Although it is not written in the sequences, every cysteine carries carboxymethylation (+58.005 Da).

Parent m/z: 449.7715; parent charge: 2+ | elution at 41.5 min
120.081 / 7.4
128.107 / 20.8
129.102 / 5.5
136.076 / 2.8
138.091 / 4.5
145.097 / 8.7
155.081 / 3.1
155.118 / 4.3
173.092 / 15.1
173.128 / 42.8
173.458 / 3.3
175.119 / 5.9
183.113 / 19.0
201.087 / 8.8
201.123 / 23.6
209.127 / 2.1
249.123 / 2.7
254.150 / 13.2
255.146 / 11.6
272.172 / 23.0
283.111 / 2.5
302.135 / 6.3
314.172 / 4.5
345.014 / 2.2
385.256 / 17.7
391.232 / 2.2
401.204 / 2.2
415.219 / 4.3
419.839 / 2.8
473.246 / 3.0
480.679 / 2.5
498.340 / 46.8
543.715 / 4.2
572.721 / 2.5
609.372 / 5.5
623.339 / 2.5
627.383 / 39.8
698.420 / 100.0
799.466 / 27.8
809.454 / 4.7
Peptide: VTAELIPR
Assignment confidence: confident, 99%
PTMs: none | Elemental formula: C40H71N11O12 | Calculated mass: 897.5284 Da | Explained intensity: 75% | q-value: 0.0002 | Neutral mass: 897.528 Da | Order not shown by the fragments: A3-E4
Labelled peaks: 175.12 (y1), 272.17 (y2), 385.26 (y3), 498.34 (y4), 698.42 (y6), 799.47 (y7), 201.12 (b2), 401.20 (b4), 255.15 (y2-NH3), 391.23 (y7-H2O++), 183.11 (b2-H2O), 254.15 (b3-H2O), 173.13 (a2), 145.10 (int TA-CO), 155.08 (int TA-H2O), 173.09 (int TA), 201.09 (int AE), 302.14 (int TAE), 314.17 (int AEL), 415.22 (int TAEL)

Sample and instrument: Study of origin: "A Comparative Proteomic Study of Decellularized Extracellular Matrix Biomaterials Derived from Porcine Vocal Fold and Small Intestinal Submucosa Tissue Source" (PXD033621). Material from Sus scrofa was analysed. Conditions of this sample: material: small intestinal submucosa; treatment: decellularized (commercial). Digestion protease: trypsin. Instrument for these spectra: Orbitrap Fusion.